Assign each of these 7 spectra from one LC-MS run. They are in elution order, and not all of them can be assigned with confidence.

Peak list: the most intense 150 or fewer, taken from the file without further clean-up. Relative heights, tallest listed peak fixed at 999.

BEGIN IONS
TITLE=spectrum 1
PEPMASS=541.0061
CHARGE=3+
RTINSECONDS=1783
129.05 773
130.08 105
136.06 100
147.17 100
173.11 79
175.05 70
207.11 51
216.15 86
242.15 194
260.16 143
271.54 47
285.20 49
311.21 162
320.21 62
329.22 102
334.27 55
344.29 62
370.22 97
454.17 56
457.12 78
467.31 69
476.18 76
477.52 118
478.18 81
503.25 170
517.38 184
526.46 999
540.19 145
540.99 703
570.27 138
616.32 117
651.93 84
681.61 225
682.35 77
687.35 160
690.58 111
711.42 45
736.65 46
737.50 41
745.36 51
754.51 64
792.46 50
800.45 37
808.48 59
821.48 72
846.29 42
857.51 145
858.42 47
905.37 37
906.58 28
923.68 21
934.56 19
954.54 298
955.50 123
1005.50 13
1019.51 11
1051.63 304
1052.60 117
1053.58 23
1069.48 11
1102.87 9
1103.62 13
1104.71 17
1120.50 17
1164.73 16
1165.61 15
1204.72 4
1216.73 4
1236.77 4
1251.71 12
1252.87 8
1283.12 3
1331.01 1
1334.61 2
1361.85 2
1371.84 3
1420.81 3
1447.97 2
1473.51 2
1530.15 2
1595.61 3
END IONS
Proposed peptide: LKQSLPPGLAVKD[Methyl]LK
Assignment confidence: 0.70
Alternatives: LKQSLPPGLAVK[Methyl]DLK - 0.20
Fragment ions for the leading candidate: 129.05 [y_1-H2O], 147.17 [y_1], 242.15 [b_2], 260.16 [y_2], 334.27 [b_6^2], 344.29 [y_6^2], 370.22 [b_3], 457.12 [b_4], 478.18 [y_9^2], 503.25 [b_10^2], 517.38 [y_4], 526.46 [y_10^2], 570.27 [b_5], 616.32 [y_5], 681.61 [b_13^2 or y_13-H2O^2], 687.35 [y_6], 690.58 [y_13^2], 745.36 [y_14-H2O^2], 754.51 [y_14^2], 800.45 [y_7], 821.48 [b_8], 857.51 [y_8], 858.42 [y_8 isotope], 934.56 [b_9], 954.54 [y_9], 955.50 [y_9 isotope], 1051.63 [y_10], 1052.60 [y_10 isotope], 1104.71 [b_11], 1164.73 [y_11], 1251.71 [y_12], 1252.87 [y_12 isotope]

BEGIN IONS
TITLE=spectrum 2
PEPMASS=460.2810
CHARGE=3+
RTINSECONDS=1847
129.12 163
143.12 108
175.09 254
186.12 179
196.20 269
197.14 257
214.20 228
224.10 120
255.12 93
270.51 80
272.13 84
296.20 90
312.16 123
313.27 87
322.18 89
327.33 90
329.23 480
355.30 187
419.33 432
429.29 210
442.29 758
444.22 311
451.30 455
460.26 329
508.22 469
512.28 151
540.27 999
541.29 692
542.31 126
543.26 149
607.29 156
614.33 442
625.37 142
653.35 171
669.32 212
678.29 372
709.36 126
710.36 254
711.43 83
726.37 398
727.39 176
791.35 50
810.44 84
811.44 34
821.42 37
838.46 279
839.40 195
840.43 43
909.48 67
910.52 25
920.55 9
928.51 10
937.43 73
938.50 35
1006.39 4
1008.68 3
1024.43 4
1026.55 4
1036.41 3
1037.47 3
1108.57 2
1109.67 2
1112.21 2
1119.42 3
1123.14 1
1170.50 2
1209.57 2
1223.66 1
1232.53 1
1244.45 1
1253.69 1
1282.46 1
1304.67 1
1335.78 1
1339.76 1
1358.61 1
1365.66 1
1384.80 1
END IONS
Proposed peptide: RVVGQLGQVLGPR
Assignment confidence: 0.99
Modified residues: none; Monoisotopic mass: 1377.8205 Da; Termini: one end was not made by the enzyme
Fragment ions: 175.09 [y_1], 255.12 [y_2-NH3], 272.13 [y_2], 312.16 [y_3-NH3], 327.33 [b_6^2], 329.23 [y_3], 355.30 [b_3 or y_7-NH3^2], 442.29 [y_4], 512.28 [a_5], 540.27 [b_5], 541.29 [y_5], 542.31 [y_5 isotope], 653.35 [b_6], 669.32 [y_6], 709.36 [y_7-NH3], 710.36 [b_7], 711.43 [b_7 isotope], 726.37 [y_7], 727.39 [y_7 isotope], 821.42 [b_8-NH3], 838.46 [b_8], 909.48 [a_9], 937.43 [b_9], 938.50 [b_9 isotope]

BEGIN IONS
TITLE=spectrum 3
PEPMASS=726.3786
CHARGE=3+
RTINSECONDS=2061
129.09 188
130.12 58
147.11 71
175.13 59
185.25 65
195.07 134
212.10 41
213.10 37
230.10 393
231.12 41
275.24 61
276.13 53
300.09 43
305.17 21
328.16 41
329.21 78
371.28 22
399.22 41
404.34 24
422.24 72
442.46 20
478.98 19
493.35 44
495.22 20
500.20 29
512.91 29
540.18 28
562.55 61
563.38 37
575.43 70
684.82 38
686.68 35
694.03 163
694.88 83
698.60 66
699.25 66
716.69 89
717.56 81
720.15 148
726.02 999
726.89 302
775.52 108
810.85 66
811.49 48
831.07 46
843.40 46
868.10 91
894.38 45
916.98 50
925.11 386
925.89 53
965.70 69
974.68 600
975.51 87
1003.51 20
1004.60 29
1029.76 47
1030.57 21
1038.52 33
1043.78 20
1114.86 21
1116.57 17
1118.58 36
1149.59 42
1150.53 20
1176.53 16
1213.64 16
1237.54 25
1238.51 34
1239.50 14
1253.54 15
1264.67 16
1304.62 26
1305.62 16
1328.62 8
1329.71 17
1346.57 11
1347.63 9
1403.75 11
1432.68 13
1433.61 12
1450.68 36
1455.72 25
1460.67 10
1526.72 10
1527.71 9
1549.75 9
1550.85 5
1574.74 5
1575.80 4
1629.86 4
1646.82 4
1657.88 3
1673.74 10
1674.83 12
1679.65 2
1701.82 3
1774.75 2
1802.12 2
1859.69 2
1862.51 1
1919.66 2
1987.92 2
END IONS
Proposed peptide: TQVNNAVSVDEK[Acetyl]DIEAFKK
Assignment confidence: 0.85
Modified residues: acetylation on K12; Monoisotopic mass: 2176.1012 Da
Fragment ions: 129.09 [y_1-H2O], 147.11 [y_1], 212.10 [b_2-H2O], 230.10 [b_2], 275.24 [y_2], 329.21 [b_3], 404.34 [y_3-H2O], 422.24 [y_3], 493.35 [y_4], 540.18 [b_5-NH3], 575.43 [y_9^2], 775.52 [y_13^2], 810.85 [y_14^2], 843.40 [b_15^2], 868.10 [y_15^2], 925.11 [y_16^2], 965.70 [y_17-H2O^2], 974.68 [y_17^2], 1003.51 [y_8-NH3], 1038.52 [y_18^2], 1149.59 [y_9], 1150.53 [y_9 isotope], 1264.67 [y_10], 1432.68 [y_12-H2O], 1433.61 [y_12-H2O isotope], 1450.68 [y_12], 1549.75 [y_13], 1550.85 [y_13 isotope]

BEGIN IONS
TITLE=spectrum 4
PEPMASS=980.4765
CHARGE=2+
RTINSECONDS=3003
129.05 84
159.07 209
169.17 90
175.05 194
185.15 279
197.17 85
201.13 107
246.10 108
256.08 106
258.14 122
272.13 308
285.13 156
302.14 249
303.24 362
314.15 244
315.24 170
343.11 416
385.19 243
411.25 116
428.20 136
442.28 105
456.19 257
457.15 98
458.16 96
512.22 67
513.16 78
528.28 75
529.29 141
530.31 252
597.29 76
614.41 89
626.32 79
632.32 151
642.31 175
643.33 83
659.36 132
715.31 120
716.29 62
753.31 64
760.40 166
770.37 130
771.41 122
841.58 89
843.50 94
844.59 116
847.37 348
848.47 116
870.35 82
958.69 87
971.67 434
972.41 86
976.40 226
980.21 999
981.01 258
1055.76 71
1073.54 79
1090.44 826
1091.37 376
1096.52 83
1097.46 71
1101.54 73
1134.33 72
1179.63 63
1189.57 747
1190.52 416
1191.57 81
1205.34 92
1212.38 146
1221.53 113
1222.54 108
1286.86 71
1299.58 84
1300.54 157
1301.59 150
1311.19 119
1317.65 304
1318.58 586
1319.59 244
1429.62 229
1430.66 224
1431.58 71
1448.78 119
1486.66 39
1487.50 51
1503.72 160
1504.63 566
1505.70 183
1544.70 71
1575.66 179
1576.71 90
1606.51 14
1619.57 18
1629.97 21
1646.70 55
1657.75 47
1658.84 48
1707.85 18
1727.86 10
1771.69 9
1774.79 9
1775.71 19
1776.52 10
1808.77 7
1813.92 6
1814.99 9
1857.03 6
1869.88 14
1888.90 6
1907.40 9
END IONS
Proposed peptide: no peptide assigned

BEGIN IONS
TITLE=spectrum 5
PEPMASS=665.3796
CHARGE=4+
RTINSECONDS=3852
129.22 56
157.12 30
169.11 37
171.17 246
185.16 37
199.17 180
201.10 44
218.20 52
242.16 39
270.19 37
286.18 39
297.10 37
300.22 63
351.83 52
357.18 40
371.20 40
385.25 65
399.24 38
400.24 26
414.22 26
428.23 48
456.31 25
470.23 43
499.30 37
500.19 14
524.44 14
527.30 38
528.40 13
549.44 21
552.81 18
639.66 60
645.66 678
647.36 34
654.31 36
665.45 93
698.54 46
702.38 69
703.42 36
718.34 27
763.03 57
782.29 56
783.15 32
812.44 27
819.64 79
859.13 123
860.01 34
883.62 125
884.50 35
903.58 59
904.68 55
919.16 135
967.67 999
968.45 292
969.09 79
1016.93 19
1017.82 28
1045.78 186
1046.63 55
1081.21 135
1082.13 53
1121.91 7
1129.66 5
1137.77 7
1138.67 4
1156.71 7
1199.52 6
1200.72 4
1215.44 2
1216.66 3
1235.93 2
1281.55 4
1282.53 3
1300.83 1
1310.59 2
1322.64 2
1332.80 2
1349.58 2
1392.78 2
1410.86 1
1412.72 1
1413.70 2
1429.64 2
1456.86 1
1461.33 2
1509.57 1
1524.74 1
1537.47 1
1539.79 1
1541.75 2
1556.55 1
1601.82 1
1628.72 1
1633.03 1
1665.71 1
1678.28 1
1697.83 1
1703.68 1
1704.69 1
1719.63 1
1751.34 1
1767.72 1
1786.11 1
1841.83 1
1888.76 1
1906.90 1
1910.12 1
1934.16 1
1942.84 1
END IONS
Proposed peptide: VVADIAGVPAQINIAEVRK[Acetyl]PELDAK
Assignment confidence: 0.70
Fragment ions: 129.22 [y_1-H2O], 171.17 [a_2], 199.17 [b_2], 201.10 [y_2-NH3], 218.20 [y_2], 242.16 [a_3], 270.19 [b_3], 385.25 [b_4], 428.23 [y_4-H2O], 549.44 [y_9^2], 645.66 [y_17^3], 654.31 [y_6-H2O], 763.03 [y_13^2], 819.64 [y_14^2], 883.62 [y_15^2], 919.16 [y_16^2], 967.67 [y_17^2], 1045.78 [y_19^2], 1081.21 [y_20^2]

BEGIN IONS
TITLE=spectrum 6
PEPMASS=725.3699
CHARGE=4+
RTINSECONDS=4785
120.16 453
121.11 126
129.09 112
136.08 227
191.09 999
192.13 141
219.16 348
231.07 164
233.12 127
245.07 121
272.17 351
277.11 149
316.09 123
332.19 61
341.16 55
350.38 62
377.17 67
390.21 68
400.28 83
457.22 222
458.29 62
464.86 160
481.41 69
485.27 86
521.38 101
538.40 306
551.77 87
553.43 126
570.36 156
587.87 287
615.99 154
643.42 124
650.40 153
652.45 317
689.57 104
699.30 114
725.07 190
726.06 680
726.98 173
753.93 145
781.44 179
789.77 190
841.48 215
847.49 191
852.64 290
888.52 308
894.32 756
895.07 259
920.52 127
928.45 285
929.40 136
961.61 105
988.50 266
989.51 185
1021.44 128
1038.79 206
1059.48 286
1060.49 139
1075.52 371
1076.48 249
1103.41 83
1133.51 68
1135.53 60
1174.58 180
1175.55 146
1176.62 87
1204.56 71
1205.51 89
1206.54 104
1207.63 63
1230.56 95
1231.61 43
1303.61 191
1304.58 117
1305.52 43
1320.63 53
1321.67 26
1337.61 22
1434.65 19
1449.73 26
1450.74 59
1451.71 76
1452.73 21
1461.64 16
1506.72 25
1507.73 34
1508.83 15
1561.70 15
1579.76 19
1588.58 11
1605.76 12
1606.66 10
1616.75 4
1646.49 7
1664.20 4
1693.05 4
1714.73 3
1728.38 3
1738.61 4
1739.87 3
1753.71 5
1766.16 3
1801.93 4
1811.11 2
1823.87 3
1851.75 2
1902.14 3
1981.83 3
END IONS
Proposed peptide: AFGTGIRN[Deamidated]GLAFNQFEVFNDELGKPR
Assignment confidence: 0.95
Modified residues: deamidation on N8; Monoisotopic mass: 2897.4460 Da
Fragment ions: 120.16 [immonium F], 191.09 [a_2], 219.16 [b_2], 272.17 [y_2], 350.38 [y_6^2], 377.17 [b_4], 400.28 [y_3], 457.22 [y_4], 458.29 [y_4 isotope], 464.86 [y_8^2], 538.40 [y_9^2], 570.36 [y_5], 587.87 [y_10^2], 652.45 [y_11^2 or b_13-NH3^2], 699.30 [y_6], 841.48 [y_22^3], 894.32 [y_24^3], 920.52 [y_15^2], 928.45 [y_8], 929.40 [y_8 isotope], 988.50 [b_10], 989.51 [b_10 isotope], 1059.48 [b_11], 1060.49 [b_11 isotope], 1075.52 [y_9], 1076.48 [y_9 isotope], 1174.58 [y_10], 1175.55 [y_10 isotope], 1206.54 [b_12], 1207.63 [b_12 isotope], 1303.61 [y_11], 1304.58 [y_11 isotope], 1320.63 [b_13], 1321.67 [b_13 isotope], 1450.74 [y_12], 1823.87 [b_17]

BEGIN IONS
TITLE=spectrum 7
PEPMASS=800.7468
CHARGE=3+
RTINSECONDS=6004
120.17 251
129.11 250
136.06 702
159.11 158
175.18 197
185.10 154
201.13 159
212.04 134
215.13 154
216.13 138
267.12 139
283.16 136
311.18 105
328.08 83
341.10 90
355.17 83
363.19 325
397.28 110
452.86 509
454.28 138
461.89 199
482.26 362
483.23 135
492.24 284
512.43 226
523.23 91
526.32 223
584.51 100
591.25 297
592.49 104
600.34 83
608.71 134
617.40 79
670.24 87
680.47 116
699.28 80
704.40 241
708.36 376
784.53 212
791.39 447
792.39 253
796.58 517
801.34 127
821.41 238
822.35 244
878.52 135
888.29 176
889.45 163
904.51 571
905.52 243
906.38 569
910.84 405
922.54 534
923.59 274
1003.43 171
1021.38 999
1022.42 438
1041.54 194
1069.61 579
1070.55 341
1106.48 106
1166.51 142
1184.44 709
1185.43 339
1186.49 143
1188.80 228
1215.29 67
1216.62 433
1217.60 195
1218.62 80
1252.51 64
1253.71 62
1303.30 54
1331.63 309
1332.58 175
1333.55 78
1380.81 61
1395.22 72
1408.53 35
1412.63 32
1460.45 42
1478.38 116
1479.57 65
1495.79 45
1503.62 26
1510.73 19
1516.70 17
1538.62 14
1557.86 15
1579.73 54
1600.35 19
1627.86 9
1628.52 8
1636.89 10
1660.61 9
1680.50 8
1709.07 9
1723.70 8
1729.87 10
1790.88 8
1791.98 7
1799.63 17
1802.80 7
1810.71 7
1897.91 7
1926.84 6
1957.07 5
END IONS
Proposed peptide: LRIVPELTFFYDN[Deamidated]SLVEGMR
Assignment confidence: 0.98
Modified residues: deamidation on N13; Monoisotopic mass: 2399.2195 Da
Fragment ions: 120.17 [immonium F], 136.06 [immonium Y], 175.18 [y_1], 355.17 [a_3 or b_6^2], 363.19 [y_3], 461.89 [b_8^2], 482.26 [b_4], 483.23 [b_4 isotope], 492.24 [y_4], 591.25 [y_5], 600.34 [b_10-NH3^2 or b_10-H2O^2], 608.71 [b_10^2], 704.40 [y_6], 708.36 [b_6], 791.39 [y_7], 792.39 [y_7 isotope], 796.58 [b_13-H2O^2], 821.41 [b_7], 888.29 [y_8-H2O], 904.51 [b_8-H2O], 906.38 [y_8], 922.54 [b_8], 923.59 [b_8 isotope], 1003.43 [y_9-H2O], 1021.38 [y_9], 1022.42 [y_9 isotope], 1069.61 [b_9], 1070.55 [b_9 isotope], 1166.51 [y_10-H2O], 1184.44 [y_10], 1185.43 [y_10 isotope], 1216.62 [b_10], 1217.60 [b_10 isotope], 1331.63 [y_11], 1332.58 [y_11 isotope], 1579.73 [y_13]

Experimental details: Protein digestion was performed with trypsin. MS/MS on Orbitrap Fusion, fragmentation by HCD. Fragment tolerance: 0.5 m/z.